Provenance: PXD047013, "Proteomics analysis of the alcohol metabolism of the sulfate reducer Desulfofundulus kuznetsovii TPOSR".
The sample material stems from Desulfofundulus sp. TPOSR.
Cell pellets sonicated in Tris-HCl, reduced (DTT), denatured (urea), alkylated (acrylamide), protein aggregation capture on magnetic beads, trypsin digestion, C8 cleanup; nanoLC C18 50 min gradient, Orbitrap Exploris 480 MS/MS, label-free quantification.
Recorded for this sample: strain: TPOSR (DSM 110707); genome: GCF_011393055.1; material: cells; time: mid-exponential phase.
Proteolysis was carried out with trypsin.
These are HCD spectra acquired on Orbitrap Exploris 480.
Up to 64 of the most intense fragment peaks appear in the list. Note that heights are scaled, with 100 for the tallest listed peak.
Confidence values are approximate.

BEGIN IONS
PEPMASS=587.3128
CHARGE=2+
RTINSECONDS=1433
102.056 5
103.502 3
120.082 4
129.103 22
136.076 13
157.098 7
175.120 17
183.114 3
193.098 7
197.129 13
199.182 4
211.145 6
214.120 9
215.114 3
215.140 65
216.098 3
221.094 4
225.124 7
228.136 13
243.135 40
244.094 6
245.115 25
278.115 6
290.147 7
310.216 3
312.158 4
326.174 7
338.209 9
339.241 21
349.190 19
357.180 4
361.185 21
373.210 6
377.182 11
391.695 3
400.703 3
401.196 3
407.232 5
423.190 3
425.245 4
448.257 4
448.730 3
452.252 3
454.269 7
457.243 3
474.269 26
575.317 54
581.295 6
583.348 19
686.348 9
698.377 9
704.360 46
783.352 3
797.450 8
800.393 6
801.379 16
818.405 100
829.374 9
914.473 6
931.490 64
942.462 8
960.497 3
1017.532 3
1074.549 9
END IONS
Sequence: ELLNETLADR
Probability correct: 99%
Alternative assignments: none found
Formula: C49H84N14O19; Monoisotopic mass: 1172.6037 Da; Error: +6.2 ppm; Share of listed intensity explained: 64%; Backbone bonds with an ion: 8 of 9; Order taken from the database: E1-L2
Explained peaks: 818.405 = y7; 215.140 = a2; 931.490 = y8; 575.317 = y5; 704.360 = y6; 243.135 = b2; 474.269 = y4; 361.185 = y3; 175.120 = y1; 801.379 = y7-17; 228.136 = internal LN; 686.348 = y6-18; 338.209 = b3-18; 290.147 = y2; 225.124 = b2-18; 244.094 = internal NE; 581.295 = b5-18; 800.393 = y7-18; 102.056 = a1; 357.180 = internal LNE; 401.196 = y7-17(2+); 400.703 = y7-18(2+); 457.243 = y4-17; 452.252 = b4-18; 216.098 = internal NE-28